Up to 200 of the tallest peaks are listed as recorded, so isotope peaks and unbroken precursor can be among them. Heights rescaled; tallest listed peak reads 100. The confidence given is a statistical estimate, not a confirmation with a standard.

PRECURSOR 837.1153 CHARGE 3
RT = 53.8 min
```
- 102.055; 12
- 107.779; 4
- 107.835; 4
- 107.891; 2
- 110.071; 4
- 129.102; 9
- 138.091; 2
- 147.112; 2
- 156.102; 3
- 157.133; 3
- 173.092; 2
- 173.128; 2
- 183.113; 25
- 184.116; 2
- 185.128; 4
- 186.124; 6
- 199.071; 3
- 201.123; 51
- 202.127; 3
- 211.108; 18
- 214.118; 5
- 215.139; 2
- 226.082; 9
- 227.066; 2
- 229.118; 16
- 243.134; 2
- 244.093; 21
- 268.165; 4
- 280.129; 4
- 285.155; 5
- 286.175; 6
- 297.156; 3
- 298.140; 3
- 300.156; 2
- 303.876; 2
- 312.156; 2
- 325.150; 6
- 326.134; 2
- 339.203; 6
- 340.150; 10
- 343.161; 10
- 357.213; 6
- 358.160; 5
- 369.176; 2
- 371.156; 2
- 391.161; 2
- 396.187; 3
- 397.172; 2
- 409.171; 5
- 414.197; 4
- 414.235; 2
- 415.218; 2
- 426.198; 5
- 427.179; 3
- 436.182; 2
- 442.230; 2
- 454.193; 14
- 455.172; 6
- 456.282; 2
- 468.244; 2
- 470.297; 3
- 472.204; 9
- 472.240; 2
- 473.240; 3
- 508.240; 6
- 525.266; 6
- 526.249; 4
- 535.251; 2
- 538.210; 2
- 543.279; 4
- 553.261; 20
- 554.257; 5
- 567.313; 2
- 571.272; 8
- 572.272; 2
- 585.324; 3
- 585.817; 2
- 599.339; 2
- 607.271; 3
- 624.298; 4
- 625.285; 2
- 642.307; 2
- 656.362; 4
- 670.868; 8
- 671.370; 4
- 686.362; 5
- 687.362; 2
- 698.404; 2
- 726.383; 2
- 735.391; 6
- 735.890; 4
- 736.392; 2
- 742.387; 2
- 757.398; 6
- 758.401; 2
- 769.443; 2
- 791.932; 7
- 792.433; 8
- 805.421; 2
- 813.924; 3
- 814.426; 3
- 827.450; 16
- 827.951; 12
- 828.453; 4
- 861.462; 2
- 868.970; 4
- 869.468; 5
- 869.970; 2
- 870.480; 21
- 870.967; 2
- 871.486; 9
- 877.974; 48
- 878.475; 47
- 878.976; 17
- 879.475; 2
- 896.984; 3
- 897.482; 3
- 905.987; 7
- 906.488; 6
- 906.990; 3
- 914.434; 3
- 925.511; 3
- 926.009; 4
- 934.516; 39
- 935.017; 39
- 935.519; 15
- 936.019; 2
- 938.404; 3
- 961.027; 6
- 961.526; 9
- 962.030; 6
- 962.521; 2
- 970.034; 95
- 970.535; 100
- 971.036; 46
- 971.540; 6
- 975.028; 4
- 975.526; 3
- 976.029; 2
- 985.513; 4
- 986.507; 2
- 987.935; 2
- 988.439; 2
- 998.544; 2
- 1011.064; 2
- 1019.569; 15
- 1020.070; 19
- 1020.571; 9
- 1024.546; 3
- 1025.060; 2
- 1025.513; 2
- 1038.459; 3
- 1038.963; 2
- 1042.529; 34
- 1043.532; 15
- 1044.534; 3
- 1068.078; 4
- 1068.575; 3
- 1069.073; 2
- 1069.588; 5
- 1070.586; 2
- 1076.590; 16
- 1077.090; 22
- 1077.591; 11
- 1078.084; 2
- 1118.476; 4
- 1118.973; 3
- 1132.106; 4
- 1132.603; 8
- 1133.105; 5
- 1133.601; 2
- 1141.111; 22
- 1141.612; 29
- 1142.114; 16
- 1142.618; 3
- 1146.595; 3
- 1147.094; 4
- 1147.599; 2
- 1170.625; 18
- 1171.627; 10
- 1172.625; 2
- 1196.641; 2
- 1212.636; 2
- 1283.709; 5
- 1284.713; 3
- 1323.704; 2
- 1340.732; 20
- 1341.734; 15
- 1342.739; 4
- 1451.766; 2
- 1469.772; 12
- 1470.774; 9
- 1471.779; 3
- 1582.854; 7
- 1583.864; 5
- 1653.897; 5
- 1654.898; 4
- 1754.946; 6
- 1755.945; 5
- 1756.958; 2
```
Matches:
1) EVENVAITALEGLKGDLAGRYYK	high, 99%
Mass error: +0.7 ppm
Intensity explained: 84%
Cleavages seen: 19 of 22
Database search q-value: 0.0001
Protein's organism: Homo sapiens
Annotated peaks: 147.112 y1; 473.240 y3; 686.362 y5; 757.398 y6; 870.480 y7; 985.513 y8; 1042.529 y9; 1170.625 y10; 585.817 y10++; 1283.709 y11; 1340.732 y12; 670.868 y12++; 1469.772 y13; 735.391 y13++; 1582.854 y14; 791.932 y14++; 1653.897 y15; 827.450 y15++; 1754.946 y16; 877.974 y16++; 934.516 y17++; 970.034 y18++; 1019.569 y19++; 1076.590 y20++; 1141.111 y21++; 229.118 b2; 358.160 b3; 472.204 b4; 571.272 b5; 642.307 b6; 129.102 y1-H2O; 1025.513 y9-NH3; 1323.704 y12-NH3; 1451.766 y13-H2O; 726.383 y13-H2O++; 868.970 y16-H2O++; 869.468 y16-NH3++; 925.511 y17-H2O++; 926.009 y17-NH3++; 961.027 y18-H2O++; 961.526 y18-NH3++; 1011.064 y19-NH3++; 1068.078 y20-NH3++; 1132.106 y21-H2O++; 1132.603 y21-NH3++; 211.108 b2-H2O; 340.150 b3-H2O; 454.193 b4-H2O; 455.172 b4-NH3; 553.261 b5-H2O; 624.298 b6-H2O; 625.285 b6-NH3; 102.055 a1; 201.123 a2; 543.279 a5; 157.133 int AI-CO; 173.092 int TA; 185.128 int AI; 186.124 int KG; 214.118 int NV; 215.139 int IT; 226.082 int EN-H2O; 243.134 int LE; 244.093 int EN; 268.165 int AIT-H2O; 285.155 int NVA; 286.175 int AIT; 300.156 int LEG; 325.150 int VEN-H2O; 343.161 int VEN; 357.213 int AITA; 414.197 int ENVA; 414.235 int LKGD; 415.218 int TALE; 442.230 int VENV; 202.127 a2 13C; 572.272 b5 13C; 671.370 y12++ 13C; 687.362 y5 13C; 735.890 y13++ 13C; 736.392 y13++ 13C2; 758.401 y6 13C; 792.433 y14++ 13C; 827.951 y15++ 13C; 828.453 y15++ 13C2; 869.970 y16-NH3++ 13C; 871.486 y7 13C; 878.475 y16++ 13C; 878.976 y16++ 13C2; 879.475 y16++ 13C3; 935.017 y17++ 13C; 935.519 y17++ 13C2; 936.019 y17++ 13C3; 962.030 y18-NH3++ 13C; 970.535 y18++ 13C; 971.036 y18++ 13C2; 971.540 y18++ 13C3; 1020.070 y19++ 13C; 1020.571 y19++ 13C2; 1043.532 y9 13C; 1044.534 y9 13C2; 1068.575 y20-NH3++ 13C; 1069.073 y20-NH3++ 13C2; 1077.090 y20++ 13C; 1077.591 y20++ 13C2; 1078.084 y20++ 13C3; 1133.105 y21-NH3++ 13C; 1133.601 y21-NH3++ 13C2; 1141.612 y21++ 13C; 1142.114 y21++ 13C2; 1142.618 y21++ 13C3; 1171.627 y10 13C; 1172.625 y10 13C2; 1284.713 y11 13C; 1341.734 y12 13C; 1342.739 y12 13C2; 1470.774 y13 13C; 1471.779 y13 13C2; 1583.864 y14 13C; 1654.898 y15 13C; 1755.945 y16 13C; 1756.958 y16 13C2

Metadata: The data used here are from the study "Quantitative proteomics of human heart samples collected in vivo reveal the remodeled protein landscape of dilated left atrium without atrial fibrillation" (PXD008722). Sample origin: Homo sapiens. Experimental condition: material: right atrium biopsy; clinical group: mitral valve regurgitation; fraction: 5. The digesting enzyme was trypsin. The peptide ions were fragmented by HCD; the mass spectrometer was Q Exactive.